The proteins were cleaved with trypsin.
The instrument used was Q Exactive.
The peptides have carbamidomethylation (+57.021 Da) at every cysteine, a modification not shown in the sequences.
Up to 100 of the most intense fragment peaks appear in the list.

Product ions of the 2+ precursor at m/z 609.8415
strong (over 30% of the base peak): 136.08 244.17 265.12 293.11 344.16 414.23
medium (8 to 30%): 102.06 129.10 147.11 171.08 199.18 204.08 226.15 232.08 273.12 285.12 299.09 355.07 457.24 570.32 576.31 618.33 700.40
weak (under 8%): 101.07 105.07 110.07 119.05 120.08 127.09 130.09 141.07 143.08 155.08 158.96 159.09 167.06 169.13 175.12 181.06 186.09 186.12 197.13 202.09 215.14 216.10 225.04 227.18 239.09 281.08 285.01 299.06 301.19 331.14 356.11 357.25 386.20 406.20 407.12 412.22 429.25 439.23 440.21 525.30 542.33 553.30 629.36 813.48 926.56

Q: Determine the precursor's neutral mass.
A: 1217.668 Da, calculated as (m/z − 1.00728) × 2.

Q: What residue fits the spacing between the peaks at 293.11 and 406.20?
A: They sit 113.09 apart, and that matches leucine or isoleucine (L/I) (residue mass 113.08).

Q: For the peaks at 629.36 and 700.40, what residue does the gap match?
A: Subtraction gives 71.04, which matches the residue mass of alanine (A) (71.04).

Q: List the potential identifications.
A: YEILASNAIPK, probability 99%

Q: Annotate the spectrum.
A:
| m/z | ion |
|---|---|
| 102.06 | immonium E |
| 129.10 | y1-H2O+ |
| 130.09 | y1-NH3+ |
| 136.08 | immonium Y |
| 147.11 | y1+ |
| 186.09 | NA internal |
| 199.18 | IL-CO internal |
| 226.15 | y2-H2O+ |
| 227.18 | IL internal |
| 244.17 | y2+ |
| 265.12 | a2+ |
| 273.12 | ASN internal |
| 293.11 | b2+ |
| 344.16 | ASNA internal |
| 357.25 | y3+ |
| 386.20 | LASN internal |
| 406.20 | b3+ |
| 525.30 | y5-NH3+ |
| 542.33 | y5+ |
| 629.36 | y6+ |
| 700.40 | y7+ |
| 813.48 | y8+ |
| 926.56 | y9+ |

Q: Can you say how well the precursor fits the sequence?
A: The m/z calculates to 609.8401, so the error is +2.3 ppm.

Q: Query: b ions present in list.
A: b2 and b3.

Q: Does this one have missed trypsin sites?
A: No missed cleavages.